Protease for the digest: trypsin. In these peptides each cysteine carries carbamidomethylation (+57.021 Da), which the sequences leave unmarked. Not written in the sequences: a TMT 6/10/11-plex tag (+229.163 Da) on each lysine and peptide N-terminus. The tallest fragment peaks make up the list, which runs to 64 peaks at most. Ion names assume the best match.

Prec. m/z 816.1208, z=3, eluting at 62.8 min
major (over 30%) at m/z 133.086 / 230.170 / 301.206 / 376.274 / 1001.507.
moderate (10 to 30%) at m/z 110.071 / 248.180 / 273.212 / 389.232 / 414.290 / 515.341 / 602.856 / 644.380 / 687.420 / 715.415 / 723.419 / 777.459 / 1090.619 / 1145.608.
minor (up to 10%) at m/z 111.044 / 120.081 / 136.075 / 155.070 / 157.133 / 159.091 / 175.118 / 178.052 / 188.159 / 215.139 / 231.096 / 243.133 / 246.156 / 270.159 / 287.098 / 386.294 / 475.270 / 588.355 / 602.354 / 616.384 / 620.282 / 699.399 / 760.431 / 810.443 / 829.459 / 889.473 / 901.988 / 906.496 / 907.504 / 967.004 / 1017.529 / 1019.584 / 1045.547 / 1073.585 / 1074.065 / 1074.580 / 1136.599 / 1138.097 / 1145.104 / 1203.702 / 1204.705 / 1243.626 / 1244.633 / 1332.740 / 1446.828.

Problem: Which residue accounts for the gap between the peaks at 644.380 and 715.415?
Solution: The step is 71.035; alanine (A) has residue mass 71.037 and matches it.

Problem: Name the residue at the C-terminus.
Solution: Lysine, written K.

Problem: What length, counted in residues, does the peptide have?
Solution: Its length is 18 residues.

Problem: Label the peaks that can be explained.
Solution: LT internal = 215.14 | cleaved tag = 230.17 | TE internal = 231.10 | IE internal = 243.13 | a1 = 273.21 | NGD internal = 287.10 | b1 = 301.21 | y1 = 376.27 | a2 = 386.29 | y4^2 = 389.23 | b2 = 414.29 | b3 = 515.34 | y8^2 = 602.35 | y8^2 13C = 602.86 | a4 = 616.38 | b4 = 644.38 | a5 = 687.42 | b5 = 715.42 | y10^2 = 723.42 | y4-NH3 = 760.43 | y4 = 777.46 | p-NH3^3 = 810.44 | b6 = 829.46 | y5-NH3 = 889.47 | y14^2 = 901.99 | y5 = 906.50 | y5 13C = 907.50 | b8 = 1001.51 | y6 = 1019.58 | y7 = 1090.62 | y8 = 1203.70 | y8 13C = 1204.71 | b10 = 1243.63 | y9 = 1332.74

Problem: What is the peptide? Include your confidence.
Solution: {"ALTEANGDIELAIENMRK": 0.99}

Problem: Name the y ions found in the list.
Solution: y1, y4, y5, y6, y7, y8, y9, y10 and y14.

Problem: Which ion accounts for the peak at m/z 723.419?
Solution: mz=723.419; ion=y10^2; description=the last 10 residues (IELAIENMRK), charge 2+

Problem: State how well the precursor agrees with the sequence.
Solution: A theoretical m/z of 816.1174 puts the error at +4.2 ppm.

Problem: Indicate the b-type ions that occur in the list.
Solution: b1, b2, b3, b4, b5, b6, b8 and b10.